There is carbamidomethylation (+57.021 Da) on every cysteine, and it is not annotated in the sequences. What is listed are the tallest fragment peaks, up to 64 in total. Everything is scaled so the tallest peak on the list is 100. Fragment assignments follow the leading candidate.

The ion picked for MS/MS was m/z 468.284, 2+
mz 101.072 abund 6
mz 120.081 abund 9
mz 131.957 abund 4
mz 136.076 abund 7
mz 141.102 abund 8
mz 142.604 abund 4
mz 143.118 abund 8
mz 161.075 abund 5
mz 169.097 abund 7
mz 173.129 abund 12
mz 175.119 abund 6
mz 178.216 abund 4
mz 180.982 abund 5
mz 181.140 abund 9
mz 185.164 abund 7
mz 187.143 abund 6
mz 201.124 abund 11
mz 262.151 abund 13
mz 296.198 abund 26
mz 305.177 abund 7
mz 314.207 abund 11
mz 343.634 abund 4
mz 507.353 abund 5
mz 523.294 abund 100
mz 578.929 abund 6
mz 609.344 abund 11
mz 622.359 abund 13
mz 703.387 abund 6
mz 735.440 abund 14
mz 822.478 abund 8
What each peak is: 181.140 = y1 +R(+6.02) | 523.294 = y5 | 262.151 = y5++ | 622.359 = y6 +V | 735.440 = y7 +L | 822.478 = y8 +S | 201.124 = b2 +LS | 314.207 = b3 +L | 296.198 = b3-H2O | 173.129 = a2
Suggested sequence: LSLVPSSAR(+6.02)
Match confidence: very strong
Modifications: a heavy SILAC label on R9 | Formula: C34[13C]6H72N12O13 | Share of listed intensity explained: 63% | Cleavages seen: 5 of 8 | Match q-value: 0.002 | Protein match: FAD synthase (FLAD1, Q8NFF5) | Residues whose order the peaks leave open: P5-A8

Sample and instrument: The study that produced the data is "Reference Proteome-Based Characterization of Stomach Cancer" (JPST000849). Organism: Homo sapiens. The protease used was trypsin. Acquired on Q Exactive with HCD.